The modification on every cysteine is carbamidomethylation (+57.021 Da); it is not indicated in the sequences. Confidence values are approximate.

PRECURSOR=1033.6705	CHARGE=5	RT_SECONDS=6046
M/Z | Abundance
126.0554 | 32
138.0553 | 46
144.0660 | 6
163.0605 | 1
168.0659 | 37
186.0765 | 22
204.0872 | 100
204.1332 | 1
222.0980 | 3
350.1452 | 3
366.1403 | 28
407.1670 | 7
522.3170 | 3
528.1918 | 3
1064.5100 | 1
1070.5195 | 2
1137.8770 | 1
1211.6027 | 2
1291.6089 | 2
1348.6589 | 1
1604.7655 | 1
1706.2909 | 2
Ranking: unknown

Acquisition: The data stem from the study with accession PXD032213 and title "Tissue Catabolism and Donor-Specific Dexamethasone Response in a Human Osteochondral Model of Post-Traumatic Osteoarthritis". This one is from Homo sapiens. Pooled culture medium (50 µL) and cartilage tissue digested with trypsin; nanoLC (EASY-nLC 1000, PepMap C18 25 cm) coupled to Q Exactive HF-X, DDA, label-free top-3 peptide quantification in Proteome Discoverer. Conditions of this sample: material: articular cartilage; clinical group: normal (Collins grade 0-1); treatment: no treatment; time: 21 days culture; medium: low-glucose phenol red-free DMEM. The peptides result from digestion with trypsin. The instrument was Q Exactive HF-X, and the fragmentation method was HCD.